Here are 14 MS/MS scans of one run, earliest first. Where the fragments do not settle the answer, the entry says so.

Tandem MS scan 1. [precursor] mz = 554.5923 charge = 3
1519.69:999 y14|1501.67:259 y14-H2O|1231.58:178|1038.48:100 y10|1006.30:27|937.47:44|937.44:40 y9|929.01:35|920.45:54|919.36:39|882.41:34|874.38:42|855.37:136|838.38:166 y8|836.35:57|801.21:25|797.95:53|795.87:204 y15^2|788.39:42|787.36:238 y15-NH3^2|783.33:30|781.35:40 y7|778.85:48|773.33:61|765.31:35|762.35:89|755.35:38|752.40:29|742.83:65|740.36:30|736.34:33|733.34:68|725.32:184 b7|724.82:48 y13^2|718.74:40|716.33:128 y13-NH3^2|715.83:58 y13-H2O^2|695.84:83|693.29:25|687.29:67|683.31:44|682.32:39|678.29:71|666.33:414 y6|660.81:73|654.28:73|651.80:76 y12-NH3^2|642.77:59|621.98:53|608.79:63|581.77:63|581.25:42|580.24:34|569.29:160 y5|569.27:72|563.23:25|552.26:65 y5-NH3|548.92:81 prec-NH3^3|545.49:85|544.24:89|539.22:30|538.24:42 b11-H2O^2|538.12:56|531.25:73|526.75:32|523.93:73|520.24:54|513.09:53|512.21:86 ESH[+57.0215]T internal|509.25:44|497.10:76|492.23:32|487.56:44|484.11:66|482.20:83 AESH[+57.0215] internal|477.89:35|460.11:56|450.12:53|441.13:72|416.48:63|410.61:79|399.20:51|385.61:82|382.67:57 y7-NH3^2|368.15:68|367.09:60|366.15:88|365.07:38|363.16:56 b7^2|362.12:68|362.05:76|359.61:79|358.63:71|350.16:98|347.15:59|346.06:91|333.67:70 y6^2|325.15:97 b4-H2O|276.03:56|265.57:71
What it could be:
#1 AAAESH[+57.0215]TVGDPNGNHK: 70%

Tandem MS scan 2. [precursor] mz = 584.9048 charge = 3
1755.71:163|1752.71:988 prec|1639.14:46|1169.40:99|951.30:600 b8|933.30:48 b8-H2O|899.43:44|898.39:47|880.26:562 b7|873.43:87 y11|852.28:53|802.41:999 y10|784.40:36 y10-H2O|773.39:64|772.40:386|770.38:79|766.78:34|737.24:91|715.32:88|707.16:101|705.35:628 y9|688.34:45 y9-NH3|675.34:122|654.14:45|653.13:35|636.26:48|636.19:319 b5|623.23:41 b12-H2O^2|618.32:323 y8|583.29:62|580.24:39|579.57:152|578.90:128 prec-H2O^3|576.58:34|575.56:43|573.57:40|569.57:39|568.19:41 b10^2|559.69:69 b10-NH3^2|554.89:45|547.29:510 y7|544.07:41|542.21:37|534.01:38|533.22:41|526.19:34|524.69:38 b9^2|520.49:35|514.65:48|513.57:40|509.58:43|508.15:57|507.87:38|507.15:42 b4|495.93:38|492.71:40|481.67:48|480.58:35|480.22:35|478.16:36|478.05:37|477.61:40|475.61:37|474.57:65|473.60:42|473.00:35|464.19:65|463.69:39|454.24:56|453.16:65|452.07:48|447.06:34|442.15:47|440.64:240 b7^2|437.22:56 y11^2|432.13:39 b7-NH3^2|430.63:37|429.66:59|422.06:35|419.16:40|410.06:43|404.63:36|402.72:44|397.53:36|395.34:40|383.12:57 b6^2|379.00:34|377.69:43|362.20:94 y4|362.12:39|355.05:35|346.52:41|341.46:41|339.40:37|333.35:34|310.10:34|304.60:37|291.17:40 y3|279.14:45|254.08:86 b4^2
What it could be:
#1 ARPEEEDAPSAGGAAGSK, carrying an iron(III) ion in place of three protons (+52.911 Da) at an undetermined site: 90%

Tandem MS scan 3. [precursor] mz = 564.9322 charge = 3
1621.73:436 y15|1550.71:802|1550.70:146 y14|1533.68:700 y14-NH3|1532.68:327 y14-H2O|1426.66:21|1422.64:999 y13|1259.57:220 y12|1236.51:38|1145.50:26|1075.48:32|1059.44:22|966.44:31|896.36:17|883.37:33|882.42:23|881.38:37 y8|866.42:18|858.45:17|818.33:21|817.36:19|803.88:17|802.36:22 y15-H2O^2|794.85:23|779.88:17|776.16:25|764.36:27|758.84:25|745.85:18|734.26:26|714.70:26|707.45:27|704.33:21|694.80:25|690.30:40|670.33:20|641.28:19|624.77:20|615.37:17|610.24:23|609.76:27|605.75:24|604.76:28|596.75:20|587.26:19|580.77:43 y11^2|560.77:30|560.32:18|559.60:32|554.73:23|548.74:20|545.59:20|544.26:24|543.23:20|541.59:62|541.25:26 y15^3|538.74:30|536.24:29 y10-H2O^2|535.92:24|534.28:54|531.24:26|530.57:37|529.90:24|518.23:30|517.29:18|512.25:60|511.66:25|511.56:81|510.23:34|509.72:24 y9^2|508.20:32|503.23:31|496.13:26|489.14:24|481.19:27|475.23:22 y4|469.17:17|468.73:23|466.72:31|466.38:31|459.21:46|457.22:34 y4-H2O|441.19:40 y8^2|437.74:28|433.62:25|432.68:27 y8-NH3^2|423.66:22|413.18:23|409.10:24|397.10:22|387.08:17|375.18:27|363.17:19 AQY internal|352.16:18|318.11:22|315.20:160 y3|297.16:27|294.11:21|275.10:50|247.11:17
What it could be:
#1 AAQYVAAHPGEVC[+57.0215]PAK with an aluminium ion in place of three protons (+23.958 Da) (unlocalised): 90%

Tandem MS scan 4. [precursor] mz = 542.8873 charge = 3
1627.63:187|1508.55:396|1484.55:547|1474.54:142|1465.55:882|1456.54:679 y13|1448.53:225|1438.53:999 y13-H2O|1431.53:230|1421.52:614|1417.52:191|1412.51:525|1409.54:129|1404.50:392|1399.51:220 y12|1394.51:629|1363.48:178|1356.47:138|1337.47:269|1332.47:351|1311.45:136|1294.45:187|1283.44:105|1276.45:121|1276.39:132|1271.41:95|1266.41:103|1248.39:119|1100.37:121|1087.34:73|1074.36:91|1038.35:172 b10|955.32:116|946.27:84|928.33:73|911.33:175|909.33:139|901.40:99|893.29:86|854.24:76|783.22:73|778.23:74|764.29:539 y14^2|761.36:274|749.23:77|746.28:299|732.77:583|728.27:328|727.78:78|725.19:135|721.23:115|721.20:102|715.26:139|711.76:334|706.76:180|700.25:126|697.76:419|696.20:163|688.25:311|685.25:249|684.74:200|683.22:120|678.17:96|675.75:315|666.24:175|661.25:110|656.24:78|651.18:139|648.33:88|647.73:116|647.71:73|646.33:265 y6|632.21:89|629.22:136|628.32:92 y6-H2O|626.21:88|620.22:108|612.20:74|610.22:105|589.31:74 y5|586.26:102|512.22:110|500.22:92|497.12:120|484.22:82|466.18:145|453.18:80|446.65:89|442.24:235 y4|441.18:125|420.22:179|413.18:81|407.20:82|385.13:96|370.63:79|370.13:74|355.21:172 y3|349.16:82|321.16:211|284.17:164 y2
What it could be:
#1 VAGGYYTTDGFSAHK with an iron(III) ion in place of three protons (+52.911 Da) (unlocalised): 90%

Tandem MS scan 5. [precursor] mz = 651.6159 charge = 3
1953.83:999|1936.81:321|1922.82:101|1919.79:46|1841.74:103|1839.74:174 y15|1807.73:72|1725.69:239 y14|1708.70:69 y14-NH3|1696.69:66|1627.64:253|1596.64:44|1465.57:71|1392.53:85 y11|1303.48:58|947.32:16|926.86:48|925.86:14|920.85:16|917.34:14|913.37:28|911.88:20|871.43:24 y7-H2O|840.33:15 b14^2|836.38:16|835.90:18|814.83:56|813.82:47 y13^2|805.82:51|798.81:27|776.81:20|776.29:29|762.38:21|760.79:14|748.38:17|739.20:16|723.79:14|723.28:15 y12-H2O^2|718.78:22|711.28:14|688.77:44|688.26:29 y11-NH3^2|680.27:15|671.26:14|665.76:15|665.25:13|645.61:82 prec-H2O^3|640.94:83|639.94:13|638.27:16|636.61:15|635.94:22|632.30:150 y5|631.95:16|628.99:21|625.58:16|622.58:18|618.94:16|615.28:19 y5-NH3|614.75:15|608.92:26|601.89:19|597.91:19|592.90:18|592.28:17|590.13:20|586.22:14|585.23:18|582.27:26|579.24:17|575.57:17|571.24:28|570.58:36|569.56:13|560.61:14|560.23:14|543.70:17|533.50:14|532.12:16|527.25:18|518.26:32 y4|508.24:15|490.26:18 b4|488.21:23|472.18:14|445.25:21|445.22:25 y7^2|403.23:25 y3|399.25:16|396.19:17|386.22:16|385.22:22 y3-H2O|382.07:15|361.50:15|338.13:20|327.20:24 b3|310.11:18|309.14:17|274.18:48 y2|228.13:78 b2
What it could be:
#1 LNVYASAEYEKNDEVR with an iron(III) ion in place of three protons (+52.911 Da); the site is not settled: 90%

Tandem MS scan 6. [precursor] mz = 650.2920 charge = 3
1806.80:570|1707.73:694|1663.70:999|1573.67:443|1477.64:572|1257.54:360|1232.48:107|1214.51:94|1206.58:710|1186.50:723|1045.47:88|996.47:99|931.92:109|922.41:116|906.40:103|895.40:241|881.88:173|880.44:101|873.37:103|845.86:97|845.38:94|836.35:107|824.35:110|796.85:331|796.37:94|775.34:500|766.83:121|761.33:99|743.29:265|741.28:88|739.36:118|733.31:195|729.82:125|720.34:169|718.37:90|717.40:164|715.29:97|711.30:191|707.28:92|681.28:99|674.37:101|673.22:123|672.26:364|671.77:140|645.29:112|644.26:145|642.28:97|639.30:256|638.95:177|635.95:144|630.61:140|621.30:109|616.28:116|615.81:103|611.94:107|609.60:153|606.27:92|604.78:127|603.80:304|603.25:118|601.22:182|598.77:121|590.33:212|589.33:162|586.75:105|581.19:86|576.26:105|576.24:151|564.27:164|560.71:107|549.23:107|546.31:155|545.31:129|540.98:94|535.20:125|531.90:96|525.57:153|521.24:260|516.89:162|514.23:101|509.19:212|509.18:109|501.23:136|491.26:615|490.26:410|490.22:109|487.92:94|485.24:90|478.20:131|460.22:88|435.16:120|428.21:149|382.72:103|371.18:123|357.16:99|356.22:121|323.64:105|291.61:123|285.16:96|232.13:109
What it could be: unidentified

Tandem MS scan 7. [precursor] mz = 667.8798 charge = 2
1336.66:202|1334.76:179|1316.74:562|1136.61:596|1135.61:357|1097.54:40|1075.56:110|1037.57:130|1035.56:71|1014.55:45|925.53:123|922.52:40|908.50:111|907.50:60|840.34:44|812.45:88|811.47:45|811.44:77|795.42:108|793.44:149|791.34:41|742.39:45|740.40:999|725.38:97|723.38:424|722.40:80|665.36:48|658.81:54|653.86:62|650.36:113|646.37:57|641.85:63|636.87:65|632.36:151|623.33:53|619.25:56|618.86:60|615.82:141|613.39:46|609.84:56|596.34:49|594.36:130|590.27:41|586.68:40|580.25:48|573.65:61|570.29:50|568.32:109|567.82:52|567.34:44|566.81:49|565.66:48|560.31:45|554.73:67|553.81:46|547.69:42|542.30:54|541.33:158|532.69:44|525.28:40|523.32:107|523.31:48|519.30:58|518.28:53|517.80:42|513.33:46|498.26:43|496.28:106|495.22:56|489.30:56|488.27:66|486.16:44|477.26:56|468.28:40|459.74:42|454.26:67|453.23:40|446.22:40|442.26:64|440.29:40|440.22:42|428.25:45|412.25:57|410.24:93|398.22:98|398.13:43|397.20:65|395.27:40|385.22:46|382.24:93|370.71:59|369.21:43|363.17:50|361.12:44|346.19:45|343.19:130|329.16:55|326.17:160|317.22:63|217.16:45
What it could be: no peptide assigned

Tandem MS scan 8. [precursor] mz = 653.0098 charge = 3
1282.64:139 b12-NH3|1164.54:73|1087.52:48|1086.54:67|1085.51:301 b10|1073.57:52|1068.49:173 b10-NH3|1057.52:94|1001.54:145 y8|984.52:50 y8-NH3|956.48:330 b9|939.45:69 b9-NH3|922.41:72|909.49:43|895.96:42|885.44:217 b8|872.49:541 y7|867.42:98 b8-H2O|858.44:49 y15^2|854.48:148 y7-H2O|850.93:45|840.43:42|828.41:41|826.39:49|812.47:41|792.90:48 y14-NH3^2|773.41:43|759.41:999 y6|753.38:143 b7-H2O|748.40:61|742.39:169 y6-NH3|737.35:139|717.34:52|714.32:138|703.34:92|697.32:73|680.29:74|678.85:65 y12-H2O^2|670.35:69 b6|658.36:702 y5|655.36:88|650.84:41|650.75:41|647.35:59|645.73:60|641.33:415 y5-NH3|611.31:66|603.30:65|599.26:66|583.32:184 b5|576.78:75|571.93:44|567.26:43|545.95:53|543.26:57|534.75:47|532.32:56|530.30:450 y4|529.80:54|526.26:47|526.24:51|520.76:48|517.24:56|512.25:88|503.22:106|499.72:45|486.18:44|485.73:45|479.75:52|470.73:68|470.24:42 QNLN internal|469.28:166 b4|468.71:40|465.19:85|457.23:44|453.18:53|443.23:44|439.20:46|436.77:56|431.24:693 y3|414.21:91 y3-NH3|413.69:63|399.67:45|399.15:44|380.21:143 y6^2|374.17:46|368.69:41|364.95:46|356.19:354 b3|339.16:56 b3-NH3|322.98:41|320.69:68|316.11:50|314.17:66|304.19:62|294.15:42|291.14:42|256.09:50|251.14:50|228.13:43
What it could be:
#1 LQNLNSTNAELTQVQQR: 99%
PTMs: none
Chemical formula: C80H137N27O30
Explained intensity: 63%
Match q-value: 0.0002
Residues whose order the peaks leave open: L1-Q2, T7-N8, Q15-R17

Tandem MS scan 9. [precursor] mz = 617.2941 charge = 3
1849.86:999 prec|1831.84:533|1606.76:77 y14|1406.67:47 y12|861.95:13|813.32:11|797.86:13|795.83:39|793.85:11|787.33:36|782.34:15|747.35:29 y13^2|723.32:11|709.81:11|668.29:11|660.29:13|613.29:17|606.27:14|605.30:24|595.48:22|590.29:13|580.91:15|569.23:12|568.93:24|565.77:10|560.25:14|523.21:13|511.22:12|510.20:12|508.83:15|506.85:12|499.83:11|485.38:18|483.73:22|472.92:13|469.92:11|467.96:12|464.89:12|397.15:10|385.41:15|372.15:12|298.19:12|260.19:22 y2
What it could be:
#1 QDISPQQAEALNEQLK with a potassium ion in place of a proton (+37.956 Da) (unlocalised): 40%

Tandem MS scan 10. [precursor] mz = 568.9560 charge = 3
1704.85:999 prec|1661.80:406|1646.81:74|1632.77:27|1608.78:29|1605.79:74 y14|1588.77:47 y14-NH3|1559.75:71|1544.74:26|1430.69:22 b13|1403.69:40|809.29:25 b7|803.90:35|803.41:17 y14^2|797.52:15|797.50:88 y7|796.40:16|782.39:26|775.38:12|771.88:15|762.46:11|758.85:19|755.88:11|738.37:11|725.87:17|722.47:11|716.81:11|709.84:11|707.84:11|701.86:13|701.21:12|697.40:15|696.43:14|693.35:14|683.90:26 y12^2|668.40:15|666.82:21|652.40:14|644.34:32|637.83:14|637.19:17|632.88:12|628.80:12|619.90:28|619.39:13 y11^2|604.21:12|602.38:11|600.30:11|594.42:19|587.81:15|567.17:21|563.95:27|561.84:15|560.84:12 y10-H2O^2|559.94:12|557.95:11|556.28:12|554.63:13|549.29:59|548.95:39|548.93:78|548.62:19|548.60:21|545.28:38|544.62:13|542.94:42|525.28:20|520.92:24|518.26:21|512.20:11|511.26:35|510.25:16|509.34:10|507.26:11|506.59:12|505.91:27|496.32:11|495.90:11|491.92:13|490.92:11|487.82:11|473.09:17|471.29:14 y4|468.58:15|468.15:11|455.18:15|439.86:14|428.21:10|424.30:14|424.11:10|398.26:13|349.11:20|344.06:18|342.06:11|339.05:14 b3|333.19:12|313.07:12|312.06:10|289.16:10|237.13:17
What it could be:
#1 VGEEVEIVGIRPVQK with an iron(III) ion in place of three protons (+52.911 Da); the site is not settled: 35%

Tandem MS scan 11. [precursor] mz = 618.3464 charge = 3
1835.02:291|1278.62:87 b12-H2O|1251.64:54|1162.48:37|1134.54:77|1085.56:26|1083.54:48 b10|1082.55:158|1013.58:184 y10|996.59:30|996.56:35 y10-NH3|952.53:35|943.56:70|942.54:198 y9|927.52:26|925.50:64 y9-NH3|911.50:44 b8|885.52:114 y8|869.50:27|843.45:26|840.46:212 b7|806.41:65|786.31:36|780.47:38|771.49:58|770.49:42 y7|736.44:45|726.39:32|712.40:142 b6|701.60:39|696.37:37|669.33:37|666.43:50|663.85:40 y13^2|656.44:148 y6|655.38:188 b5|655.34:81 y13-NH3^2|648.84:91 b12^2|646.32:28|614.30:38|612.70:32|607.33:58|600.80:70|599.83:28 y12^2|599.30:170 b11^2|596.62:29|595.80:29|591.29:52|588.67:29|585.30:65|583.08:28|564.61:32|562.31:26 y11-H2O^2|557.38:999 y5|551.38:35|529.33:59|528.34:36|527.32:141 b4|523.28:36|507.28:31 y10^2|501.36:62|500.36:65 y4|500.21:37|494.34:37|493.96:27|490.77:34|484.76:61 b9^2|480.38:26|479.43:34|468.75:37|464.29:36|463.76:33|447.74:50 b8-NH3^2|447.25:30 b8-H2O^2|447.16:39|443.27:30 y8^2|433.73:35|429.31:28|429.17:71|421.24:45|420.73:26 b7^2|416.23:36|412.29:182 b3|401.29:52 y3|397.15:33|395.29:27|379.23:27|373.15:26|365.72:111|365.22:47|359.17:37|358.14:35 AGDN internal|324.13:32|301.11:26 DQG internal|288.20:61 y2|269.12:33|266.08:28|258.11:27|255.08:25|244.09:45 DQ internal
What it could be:
#1 K[+57.0215]LLDQGQAGDNVGVLLR: 70%

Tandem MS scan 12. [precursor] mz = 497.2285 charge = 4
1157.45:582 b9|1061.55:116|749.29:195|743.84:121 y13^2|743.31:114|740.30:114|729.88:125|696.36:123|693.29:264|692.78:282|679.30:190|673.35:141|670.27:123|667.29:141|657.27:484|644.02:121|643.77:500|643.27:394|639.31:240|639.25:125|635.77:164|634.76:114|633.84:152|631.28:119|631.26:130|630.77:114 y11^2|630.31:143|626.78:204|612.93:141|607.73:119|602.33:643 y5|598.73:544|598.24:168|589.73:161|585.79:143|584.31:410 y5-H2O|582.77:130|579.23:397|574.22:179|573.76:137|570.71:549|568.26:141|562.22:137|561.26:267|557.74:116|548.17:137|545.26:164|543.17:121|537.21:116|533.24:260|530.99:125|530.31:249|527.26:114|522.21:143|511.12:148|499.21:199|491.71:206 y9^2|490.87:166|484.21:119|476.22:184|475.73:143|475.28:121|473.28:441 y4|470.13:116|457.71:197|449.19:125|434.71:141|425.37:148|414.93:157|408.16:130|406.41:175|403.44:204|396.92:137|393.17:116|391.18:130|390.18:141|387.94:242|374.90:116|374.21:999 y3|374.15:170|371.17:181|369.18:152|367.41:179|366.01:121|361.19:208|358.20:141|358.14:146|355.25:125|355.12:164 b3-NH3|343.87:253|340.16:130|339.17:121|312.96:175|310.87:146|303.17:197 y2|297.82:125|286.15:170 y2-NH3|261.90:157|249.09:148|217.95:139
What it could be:
#1 QQDQLIDYDGVAEVAQR, carrying a calcium ion in place of two protons (+37.947 Da) at an undetermined site: 90%

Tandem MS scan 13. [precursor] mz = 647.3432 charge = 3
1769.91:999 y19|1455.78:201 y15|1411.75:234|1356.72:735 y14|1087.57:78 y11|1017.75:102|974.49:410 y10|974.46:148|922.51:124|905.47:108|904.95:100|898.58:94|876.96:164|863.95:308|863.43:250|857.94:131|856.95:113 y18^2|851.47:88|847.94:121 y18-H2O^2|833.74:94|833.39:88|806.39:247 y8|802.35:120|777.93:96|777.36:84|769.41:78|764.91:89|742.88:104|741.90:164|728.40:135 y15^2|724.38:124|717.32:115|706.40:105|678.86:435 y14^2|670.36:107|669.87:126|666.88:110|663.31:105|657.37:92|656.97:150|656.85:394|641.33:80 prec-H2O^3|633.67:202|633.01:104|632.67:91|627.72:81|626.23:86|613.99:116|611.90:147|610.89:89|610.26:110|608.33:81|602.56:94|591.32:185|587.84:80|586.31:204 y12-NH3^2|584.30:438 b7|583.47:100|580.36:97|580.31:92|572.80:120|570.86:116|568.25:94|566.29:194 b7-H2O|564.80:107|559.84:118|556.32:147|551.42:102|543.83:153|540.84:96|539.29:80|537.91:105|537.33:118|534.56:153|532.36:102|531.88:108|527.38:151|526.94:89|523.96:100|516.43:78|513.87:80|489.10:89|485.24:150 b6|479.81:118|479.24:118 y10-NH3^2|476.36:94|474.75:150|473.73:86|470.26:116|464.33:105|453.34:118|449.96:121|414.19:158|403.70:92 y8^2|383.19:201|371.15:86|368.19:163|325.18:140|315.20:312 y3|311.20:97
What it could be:
#1 GLGDAAVPATIPAPVEAAPAK and an aluminium ion in place of three protons (+23.958 Da), position not fixed by the fragments: 40%

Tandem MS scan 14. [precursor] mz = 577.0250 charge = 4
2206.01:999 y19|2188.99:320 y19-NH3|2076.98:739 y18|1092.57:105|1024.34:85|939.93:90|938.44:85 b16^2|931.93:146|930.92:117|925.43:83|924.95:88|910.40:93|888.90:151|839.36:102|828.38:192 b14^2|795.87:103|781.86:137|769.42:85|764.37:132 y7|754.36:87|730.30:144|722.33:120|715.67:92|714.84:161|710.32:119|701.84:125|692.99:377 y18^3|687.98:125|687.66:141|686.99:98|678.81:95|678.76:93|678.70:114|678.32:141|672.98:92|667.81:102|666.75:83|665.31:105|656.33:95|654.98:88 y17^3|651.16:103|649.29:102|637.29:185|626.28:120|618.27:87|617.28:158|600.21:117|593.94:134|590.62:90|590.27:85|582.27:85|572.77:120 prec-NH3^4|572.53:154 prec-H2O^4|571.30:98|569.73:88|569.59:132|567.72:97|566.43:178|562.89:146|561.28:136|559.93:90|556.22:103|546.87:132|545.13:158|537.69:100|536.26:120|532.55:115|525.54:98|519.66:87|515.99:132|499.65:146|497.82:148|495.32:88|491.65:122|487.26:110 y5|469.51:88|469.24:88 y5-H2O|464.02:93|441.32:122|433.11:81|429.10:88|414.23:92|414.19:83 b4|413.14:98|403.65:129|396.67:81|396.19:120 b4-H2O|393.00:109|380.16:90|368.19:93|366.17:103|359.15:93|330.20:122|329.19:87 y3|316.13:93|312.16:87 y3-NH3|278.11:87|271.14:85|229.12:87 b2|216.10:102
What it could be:
#1 VENALDKDYQTILNYGTPGR plus a calcium ion in place of two protons (+37.947 Da), site not determined: 40%

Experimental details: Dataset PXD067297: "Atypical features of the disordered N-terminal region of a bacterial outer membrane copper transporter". Material from Caulobacter vibrioides NA1000 was analysed. Sample details: strain: NA1000; medium: PYE. Proteins were proteolysed with trypsin. Instrument used: timsTOF Pro.